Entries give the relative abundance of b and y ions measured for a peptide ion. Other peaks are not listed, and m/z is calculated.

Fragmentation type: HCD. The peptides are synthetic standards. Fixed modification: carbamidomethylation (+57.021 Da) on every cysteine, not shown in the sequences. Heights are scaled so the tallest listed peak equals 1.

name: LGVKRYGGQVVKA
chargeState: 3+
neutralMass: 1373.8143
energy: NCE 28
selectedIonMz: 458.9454
MZ: [171.113,218.150,270.181,277.692,317.218,480.275,489.280,529.809,553.327,579.343,602.862,631.372,643.391,959.542,1058.611]
intensity: [0.087,0.289,0.079,0.033,0.048,0.308,0.040,1.000,0.194,0.808,0.129,0.506,0.059,0.026,0.071]
annotation: ["b2","y2","b3","b5++","y3","b9++","y9++","b10++","y10++","b11++","y11++","y12++","b12++","b9","b10"]

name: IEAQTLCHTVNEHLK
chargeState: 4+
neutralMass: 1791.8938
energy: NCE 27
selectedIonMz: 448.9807
MZ: [147.113,243.134,260.197,379.854,397.256,420.732,451.231,489.262,493.917,543.277,569.277,625.819,640.341,676.343,739.410,740.372,775.891,840.457,977.516,1137.547]
intensity: [0.120,0.308,0.070,0.026,0.046,0.043,0.046,0.166,0.061,0.083,0.471,0.309,0.109,1.000,0.068,0.101,0.039,0.129,0.053,0.032]
annotation: ["y1","b2","y2","y9+++","y3","y7++","y11+++","y8++","y12+++","b5","y9++","y10++","y5","y11++","y6","y12++","y13++","y7","y8","y9"]

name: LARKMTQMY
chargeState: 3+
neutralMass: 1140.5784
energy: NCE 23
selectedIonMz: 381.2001
MZ: [182.081,185.128,300.686,313.122,341.230,351.210,415.239,469.325,479.236,480.760,514.754,600.365,701.413,829.471]
intensity: [1.000,0.053,0.009,0.049,0.027,0.023,0.409,0.013,0.008,0.812,0.076,0.035,0.019,0.023]
annotation: ["y1","b2","b5++","y2","b3","b6++","b7++","b4","y7++","b8++","y8++","b5","b6","b7"]

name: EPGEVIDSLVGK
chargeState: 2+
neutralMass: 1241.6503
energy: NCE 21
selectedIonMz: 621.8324
MZ: [147.113,204.134,227.103,284.124,303.203,366.219,413.167,415.753,416.287,480.274,503.319,508.785,512.235,557.311,618.346,625.319,731.430,740.346,827.378,830.498,940.462,959.541,1016.562,1039.531,1096.552]
intensity: [0.029,0.488,0.016,0.006,0.137,0.002,0.024,0.032,0.033,0.005,0.118,0.133,0.028,0.076,0.742,0.009,1.000,0.008,0.002,0.504,0.005,0.009,0.071,0.014,0.003]
annotation: ["y1","y2","b2","b3","y3","y7++","b4","y8++","y4","y9++","y5","y10++","b5","y11++","y6","b6","y7","b7","b8","y8","b9","y9","y10","b10","b11"]

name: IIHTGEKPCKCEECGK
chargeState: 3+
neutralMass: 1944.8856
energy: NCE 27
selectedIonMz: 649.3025
MZ: [147.113,227.175,364.165,364.234,465.282,648.281,741.313,782.281,791.837,860.366,1167.459]
intensity: [0.035,0.061,0.057,0.247,0.060,0.107,0.286,0.079,0.844,1.000,0.078]
annotation: ["y1","b2","y3","b3","b4","y10++","y12++","y6","y13++","y14++","y9"]